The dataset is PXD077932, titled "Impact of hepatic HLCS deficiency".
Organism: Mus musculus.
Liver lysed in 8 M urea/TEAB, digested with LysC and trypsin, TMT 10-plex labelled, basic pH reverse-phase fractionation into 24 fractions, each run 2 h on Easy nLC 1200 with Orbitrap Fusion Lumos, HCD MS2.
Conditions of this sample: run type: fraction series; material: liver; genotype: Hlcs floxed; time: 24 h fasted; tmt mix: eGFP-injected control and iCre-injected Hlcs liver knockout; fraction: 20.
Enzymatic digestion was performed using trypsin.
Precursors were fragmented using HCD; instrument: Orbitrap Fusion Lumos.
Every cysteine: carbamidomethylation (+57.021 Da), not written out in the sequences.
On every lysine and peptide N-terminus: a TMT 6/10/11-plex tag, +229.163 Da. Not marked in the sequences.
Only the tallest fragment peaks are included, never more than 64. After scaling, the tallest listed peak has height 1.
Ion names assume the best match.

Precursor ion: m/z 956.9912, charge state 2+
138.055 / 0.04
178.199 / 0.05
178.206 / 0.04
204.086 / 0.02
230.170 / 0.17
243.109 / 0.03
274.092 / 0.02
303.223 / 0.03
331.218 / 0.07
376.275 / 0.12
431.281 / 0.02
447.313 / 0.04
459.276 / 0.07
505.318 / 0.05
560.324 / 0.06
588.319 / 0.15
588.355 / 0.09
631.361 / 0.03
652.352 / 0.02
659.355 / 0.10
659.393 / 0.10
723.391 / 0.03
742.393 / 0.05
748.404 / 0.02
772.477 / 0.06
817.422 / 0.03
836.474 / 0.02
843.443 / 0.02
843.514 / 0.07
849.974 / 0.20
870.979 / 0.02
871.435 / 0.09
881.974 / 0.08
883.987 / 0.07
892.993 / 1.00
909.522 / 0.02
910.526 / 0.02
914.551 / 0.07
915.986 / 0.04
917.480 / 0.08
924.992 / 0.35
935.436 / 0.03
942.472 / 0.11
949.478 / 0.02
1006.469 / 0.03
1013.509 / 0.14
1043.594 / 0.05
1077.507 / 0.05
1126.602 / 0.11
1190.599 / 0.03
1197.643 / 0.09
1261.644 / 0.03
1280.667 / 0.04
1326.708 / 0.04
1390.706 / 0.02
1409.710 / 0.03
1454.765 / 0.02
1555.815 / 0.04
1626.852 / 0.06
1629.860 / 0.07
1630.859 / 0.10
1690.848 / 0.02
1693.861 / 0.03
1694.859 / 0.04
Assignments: 230.17 whole tag, 303.22 a1, 331.22 b1, 376.28 y1, 431.28 a2, 459.28 b2, 505.32 y2, 560.32 a3, 588.32 b3, 588.36 y3-CH4SO, 631.36 a4, 652.35 y3, 659.36 b4, 659.39 y4-CH4SO, 723.39 y4, 742.39 b5-CH4SO, 772.48 y5-CH4SO, 836.47 y5, 843.51 y6-CH4SO, 871.44 b6-CH4SO, 914.55 y7-CH4SO, 924.99 precursor-CH4SO^2, 935.44 b6, 942.47 b7-CH4SO, 1006.47 b7, 1013.51 b8-CH4SO, 1043.59 y8-CH4SO, 1077.51 b8, 1190.60 b9, 1390.71 y11-CH4SO
Candidate: TQEAM[Oxidation]EAALAM[Oxidation]EK
Reliability: very strong
Other possibilities: none in contention
Molecular formula: C74[13C]8H139N17[15N]2O28S2; Precursor mass error: -0.5 ppm; Matched intensity: 47%; Cleavages seen: 11 of 12; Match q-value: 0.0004; Order not shown by the fragments: M5-E6